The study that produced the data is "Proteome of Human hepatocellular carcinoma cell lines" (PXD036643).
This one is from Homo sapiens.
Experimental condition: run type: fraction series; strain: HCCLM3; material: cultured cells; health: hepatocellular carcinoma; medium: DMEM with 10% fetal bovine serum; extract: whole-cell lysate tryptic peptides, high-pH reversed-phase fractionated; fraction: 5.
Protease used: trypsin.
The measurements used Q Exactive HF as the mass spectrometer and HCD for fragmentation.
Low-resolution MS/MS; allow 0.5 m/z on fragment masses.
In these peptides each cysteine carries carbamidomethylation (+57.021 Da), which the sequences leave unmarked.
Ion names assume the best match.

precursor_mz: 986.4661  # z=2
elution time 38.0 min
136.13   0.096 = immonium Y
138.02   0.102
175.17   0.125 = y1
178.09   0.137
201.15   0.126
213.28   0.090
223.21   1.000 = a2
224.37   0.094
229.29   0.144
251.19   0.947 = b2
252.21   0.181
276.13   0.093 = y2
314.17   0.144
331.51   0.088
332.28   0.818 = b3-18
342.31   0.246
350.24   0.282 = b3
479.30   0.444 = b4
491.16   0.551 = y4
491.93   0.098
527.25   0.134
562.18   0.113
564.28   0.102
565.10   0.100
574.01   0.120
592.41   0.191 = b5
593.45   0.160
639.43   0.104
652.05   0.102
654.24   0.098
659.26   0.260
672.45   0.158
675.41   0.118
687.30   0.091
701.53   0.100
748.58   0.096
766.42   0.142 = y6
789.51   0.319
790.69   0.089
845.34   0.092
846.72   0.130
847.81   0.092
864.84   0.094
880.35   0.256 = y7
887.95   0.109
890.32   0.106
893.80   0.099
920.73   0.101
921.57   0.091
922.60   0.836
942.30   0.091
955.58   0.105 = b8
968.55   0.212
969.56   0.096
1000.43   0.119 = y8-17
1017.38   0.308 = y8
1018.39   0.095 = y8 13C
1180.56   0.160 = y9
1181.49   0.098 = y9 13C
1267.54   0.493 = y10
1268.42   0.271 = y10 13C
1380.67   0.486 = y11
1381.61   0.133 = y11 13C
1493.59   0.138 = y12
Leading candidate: HLVEILSYHNCDSQTR, 99%
Modified residues: only the fixed ones
Elemental formula: C83H130N26O28S
Precursor error: -4.7 ppm
Cleavages seen: 12 of 15
Taxon: Homo sapiens